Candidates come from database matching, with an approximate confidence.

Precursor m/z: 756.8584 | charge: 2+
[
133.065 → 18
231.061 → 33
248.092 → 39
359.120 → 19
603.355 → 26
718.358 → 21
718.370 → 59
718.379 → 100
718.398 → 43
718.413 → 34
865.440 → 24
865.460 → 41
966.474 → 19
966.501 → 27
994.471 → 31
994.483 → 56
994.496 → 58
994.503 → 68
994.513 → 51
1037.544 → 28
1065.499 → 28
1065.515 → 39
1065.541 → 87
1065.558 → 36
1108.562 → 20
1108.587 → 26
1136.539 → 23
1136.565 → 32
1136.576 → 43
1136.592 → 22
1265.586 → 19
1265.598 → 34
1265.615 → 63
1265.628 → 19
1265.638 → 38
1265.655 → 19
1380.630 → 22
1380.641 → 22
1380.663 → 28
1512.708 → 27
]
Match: VRAIYDFEAAEDN (confidence 0.99)
Mods: none | Molecular formula: C66H97N17O24 | Mass error: +8.6 ppm | Share of listed intensity explained: 41% | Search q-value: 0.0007 | Source protein: Signal transducing adapter molecule 1 (STAM, Q92783) | Position in protein: 215-227 | Species: Homo sapiens | Neutral mass: 1511.702 Da | Residues the ladder does not order: V1-Y5
Assignments:
mz,ion
231.061,y2-17
248.092,y2
359.120,y3-18
603.355,b5
718.379,b6
865.460,b7
966.501,a8
994.496,b8
1037.544,a9
1065.541,b9
1136.576,b10
1265.615,b11
1380.641,b12

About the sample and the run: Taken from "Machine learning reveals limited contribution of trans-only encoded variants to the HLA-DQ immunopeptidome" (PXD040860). The sample material stems from Homo sapiens. Experimental condition: run type: fraction series; strain: IHW09084; material: HLA-homozygous B lymphoblastoid cells; medium: RPMI with 15% fetal bovine serum and sodium pyruvate; extract: HLA-DQ-bound peptides (SPVL3 antibody affinity eluate); fraction: RP-HPLC fraction 21. Enzyme: none (no digestion step). Acquired on TripleTOF 5600.